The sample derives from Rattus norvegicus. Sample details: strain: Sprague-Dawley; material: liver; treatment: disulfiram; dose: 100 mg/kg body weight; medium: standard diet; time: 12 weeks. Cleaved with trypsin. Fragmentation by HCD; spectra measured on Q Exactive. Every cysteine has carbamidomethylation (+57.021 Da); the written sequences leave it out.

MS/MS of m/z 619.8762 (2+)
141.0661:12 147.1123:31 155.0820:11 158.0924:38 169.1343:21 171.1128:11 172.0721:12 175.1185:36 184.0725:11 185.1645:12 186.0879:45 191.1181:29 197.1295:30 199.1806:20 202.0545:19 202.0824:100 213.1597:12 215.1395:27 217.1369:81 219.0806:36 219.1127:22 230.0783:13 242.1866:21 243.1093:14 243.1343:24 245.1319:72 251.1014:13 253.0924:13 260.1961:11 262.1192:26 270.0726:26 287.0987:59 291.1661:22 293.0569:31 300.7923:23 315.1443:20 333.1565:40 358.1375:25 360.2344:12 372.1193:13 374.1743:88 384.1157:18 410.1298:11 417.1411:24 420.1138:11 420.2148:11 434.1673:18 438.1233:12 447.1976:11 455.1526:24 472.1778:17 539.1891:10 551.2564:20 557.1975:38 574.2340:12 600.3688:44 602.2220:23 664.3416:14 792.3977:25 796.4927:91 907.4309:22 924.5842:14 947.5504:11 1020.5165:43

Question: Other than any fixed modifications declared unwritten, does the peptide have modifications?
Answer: No, none.

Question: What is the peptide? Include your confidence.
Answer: SNLKPVPVIGSK (confident, 99%)

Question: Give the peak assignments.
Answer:
| m/z | ion |
|---|---|
| 147.11 | y_1 |
| 291.17 | y_3 |
| 600.37 | y_6 |
| 796.49 | y_8 |
| 924.58 | y_9 |
| 202.08 | b_2 |
| 184.07 | b_2-18 |

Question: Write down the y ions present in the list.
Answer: y1, y3, y6, y8 and y9.

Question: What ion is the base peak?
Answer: m/z 202.0824 = b_2; the first 2 residues (SN), charge 1+.

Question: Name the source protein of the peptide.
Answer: Saccharopine dehydrogenase-like oxidoreductase (Sccpdh, Q6AY30), residues 217 to 228.

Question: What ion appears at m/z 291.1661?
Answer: That peak, m/z 291.1661, is y_3: the last 3 residues (GSK), charge 1+.